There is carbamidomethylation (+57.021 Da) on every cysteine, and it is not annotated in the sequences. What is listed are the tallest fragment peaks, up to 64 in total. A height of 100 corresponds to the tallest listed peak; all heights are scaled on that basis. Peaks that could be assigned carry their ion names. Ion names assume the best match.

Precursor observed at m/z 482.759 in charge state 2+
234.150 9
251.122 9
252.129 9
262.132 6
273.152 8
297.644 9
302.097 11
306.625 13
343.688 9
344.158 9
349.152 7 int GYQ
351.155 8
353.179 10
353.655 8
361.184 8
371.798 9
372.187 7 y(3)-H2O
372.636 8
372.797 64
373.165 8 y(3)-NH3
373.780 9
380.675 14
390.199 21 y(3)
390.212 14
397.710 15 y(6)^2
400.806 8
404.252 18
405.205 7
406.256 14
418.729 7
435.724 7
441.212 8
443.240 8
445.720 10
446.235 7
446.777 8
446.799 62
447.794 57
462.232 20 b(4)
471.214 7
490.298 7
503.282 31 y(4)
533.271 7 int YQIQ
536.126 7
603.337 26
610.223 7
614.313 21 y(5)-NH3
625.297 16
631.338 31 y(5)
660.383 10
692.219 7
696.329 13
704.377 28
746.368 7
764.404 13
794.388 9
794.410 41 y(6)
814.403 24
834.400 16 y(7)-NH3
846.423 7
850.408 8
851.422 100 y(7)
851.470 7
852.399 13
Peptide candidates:
1. LGYQIQDK (0.99)
Modifications: none
Formula: C43H69N11O14
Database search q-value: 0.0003
Protein's organism: Caulobacter vibrioides
Order not shown by the fragments: Q6-K8

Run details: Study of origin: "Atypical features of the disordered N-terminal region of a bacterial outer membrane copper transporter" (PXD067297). The analysed material came from Caulobacter vibrioides NA1000. Experimental condition: strain: NA1000; medium: PYE. Protease: trypsin. Instrument = timsTOF Pro.